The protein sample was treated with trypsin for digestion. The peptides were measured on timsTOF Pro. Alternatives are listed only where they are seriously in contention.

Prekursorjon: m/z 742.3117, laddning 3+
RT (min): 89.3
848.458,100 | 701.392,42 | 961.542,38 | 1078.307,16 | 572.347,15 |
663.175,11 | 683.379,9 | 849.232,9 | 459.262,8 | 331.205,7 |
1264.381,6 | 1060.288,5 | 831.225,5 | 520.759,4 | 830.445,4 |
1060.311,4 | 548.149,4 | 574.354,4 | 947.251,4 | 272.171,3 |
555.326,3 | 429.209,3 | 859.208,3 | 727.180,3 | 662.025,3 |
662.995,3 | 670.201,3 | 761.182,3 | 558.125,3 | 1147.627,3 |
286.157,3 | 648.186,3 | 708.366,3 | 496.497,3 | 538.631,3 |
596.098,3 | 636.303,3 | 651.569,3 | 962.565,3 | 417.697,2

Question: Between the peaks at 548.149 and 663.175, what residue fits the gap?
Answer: Observed 115.026, residue mass 115.027, matched to aspartate (D).

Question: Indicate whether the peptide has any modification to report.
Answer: None.

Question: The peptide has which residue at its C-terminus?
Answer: Arginine, written R.

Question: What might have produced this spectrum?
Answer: DSDDDDDANDWLFELQGVR (prob. 0.99)

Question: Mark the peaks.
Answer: y3 at 331.21; y4 at 459.26; y5 at 572.35; y6 at 701.39; y7 at 848.46; y8 at 961.54; y9 at 1147.63; b5 at 548.15; b6 at 663.18; b8 at 849.23; b10 at 1078.31; b11 at 1264.38; y5-NH3 at 555.33; y6-H2O at 683.38; y7-H2O at 830.45; b8-H2O at 831.23; b10-H2O at 1060.29

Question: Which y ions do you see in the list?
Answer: y3, y4, y5, y6, y7, y8 and y9.

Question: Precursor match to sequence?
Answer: Error -2.7 ppm vs. calculated m/z 742.3137.

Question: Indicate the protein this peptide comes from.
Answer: trypsin (LOC113057136, A0A6P6L670, Carassius auratus), residues 95 to 113.